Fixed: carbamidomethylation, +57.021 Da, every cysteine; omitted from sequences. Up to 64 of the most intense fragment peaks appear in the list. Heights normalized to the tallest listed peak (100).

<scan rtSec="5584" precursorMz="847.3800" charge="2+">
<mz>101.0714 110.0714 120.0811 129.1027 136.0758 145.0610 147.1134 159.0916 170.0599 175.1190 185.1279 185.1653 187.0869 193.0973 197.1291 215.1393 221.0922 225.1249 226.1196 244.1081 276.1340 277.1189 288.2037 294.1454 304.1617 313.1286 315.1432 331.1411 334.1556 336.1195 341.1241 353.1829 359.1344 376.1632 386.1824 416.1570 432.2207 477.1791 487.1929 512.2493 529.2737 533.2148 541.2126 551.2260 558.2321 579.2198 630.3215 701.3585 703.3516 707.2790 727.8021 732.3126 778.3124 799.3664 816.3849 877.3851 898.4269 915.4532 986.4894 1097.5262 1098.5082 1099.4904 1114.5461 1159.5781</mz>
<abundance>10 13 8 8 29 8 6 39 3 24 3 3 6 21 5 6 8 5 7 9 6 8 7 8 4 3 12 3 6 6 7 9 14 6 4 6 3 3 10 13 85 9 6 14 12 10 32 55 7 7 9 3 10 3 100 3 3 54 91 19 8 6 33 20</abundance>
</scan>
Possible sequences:
1. GYDGWQAVDATPQER picked at isotope +1	high, 90%
Modified residues: none
Formula: C73H105N21O26
Share of listed intensity explained: 76%
Bonds covered: 12 of 14
Source protein: Protein-glutamine gamma-glutamyltransferase 4 (TGM4, P49221)
Protein positions: 342-356
Species: Homo sapiens
Measured neutral mass: 1692.745 Da (M+1 peak)
Marked peaks:
y7	816.38
y9	986.49
y4	529.27
y6	701.36
y8	915.45
imm. W	159.09
y10	1114.55
y5	630.32
imm. Y	136.08
y1	175.12
a2	193.10
y10-NH3	1097.53
a5	551.23
internal DGW	359.13
y4-NH3	512.25
internal WQ	315.14
b5	579.22
internal DGWQ	487.19
b7	778.31
imm. Q	101.07
internal GW	244.11
b2	221.09
internal PQ	226.12
b6	707.28
b3	336.12
internal WQA	386.18
y2	304.16
b8	877.39
y8-NH3	898.43
y3	432.22

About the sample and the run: This one is from Homo sapiens. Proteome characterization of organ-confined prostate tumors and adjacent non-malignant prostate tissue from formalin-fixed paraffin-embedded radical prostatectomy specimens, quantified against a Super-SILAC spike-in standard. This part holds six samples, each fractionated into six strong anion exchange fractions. Sample conditions: material: prostate tissue, FFPE radical prostatectomy; method: Super-SILAC spike-in standard, Q Exactive; extract: whole cell protein extract, FASP digest, SAX fractionation. Peptides were generated by digestion with trypsin. Precursor fragmentation: HCD.